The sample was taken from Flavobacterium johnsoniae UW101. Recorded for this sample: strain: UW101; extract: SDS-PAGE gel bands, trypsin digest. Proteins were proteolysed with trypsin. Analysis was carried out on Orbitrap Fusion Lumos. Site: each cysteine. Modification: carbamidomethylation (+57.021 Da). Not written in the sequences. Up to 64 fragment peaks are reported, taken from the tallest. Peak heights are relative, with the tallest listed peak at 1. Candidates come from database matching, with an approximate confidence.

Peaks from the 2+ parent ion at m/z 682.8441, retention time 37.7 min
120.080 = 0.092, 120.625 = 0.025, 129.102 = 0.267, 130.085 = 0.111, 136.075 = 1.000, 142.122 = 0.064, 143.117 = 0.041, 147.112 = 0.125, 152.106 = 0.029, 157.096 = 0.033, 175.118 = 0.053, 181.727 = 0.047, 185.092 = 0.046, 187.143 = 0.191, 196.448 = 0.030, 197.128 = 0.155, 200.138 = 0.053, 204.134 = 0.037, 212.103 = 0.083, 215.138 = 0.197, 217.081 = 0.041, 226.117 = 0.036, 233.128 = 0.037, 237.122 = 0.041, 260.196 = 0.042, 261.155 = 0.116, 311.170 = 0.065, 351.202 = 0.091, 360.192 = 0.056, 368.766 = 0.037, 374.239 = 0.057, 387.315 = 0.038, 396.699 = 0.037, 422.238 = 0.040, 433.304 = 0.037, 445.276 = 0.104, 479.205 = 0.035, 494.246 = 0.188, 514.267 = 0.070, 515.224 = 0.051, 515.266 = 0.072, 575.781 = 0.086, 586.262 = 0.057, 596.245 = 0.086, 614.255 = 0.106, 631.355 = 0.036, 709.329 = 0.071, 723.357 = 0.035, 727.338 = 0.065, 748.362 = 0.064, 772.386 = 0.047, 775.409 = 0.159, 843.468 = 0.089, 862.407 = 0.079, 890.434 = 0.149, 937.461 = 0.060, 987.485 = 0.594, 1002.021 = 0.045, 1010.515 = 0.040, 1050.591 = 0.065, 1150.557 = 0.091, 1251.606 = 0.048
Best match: LTYPDGSWAINK (0.99)
Theoretical neutral mass: 1363.6772 Da; Protein match: SusC-like TonB-dependent receptor (Fjoh_4255, A5FC08); Position in protein: 430-441; Species: Flavobacterium johnsoniae; Order taken from the database: G6-S7
Labelled peaks: {"147.112": "y_1", "261.155": "y_2", "374.239": "y_3", "445.276": "y_4", "631.355": "y_5", "775.409": "y_7", "890.434": "y_8", "987.485": "y_9", "494.246": "y_9²⁺", "1150.557": "y_10", "575.781": "y_10²⁺", "1251.606": "y_11", "215.138": "b_2", "129.102": "y_1-H2O", "130.085": "y_1-NH3", "197.128": "b_2-H2O", "360.192": "b_3-H2O", "187.143": "a_2", "614.255": "int PDGSWA", "136.075": "imm Y"}